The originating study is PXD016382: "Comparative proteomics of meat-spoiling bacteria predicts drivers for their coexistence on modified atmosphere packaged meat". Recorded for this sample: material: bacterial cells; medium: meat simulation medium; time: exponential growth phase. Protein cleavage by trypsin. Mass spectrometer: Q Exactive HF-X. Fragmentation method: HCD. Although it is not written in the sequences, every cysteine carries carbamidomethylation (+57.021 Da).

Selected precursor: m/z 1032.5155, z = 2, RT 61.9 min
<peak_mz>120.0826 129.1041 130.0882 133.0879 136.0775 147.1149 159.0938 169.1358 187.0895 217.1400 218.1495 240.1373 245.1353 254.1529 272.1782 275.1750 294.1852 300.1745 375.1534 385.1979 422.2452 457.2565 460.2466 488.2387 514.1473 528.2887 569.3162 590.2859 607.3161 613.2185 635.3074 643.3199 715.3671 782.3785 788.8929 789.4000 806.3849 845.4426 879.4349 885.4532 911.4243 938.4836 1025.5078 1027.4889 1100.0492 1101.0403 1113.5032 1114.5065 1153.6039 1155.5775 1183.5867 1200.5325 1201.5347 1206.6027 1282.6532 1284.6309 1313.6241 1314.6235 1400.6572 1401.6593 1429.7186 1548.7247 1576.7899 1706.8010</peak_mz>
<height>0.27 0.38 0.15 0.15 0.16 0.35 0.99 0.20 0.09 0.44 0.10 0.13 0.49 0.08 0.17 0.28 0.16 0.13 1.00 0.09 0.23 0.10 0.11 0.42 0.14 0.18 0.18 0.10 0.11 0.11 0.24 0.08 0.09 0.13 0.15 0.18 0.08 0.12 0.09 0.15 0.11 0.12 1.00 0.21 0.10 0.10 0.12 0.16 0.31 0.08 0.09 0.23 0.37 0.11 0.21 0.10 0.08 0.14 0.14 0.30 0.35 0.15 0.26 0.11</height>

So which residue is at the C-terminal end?
K, lysine.

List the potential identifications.
GMWLFFEKPETEFFGAK - high

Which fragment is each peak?
| m/z | ion |
|---|---|
| 1025.5078 | y9 |
| 375.1534 | b3 |
| 159.0938 | Imm-W |
| 488.2387 | b4 |
| 129.1041 | y1-H2O |
| 1429.7186 | y12 |
| 147.1149 | y1 |
| 1153.6039 | y10 |
| 275.1750 | y3 |
| 120.0826 | Imm-F |
| 1576.7899 | y13 |
| 635.3074 | b5 |
| 422.2452 | y4 |
| 1282.6532 | y11 |
| 789.4000 | y13++ isotope |
| 569.3162 | y5 |
| 272.1782 | internal-WL-CO |
| 130.0882 | y1-NH3 |
| 788.8929 | y13++ |
| 782.3785 | b6 |
| 300.1745 | internal-WL |
| 845.4426 | y14++ |
| 938.4836 | y15++ |
| 460.2466 | a4 |
| 607.3161 | a5 |
| 911.4243 | b7 |
| 715.3671 | y12++ |

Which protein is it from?
Aldehyde-alcohol dehydrogenase (adhE, A0AAW9JXB7, Carnobacterium maltaromaticum), residues 564 to 580.

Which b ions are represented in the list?
b3, b4, b5, b6 and b7.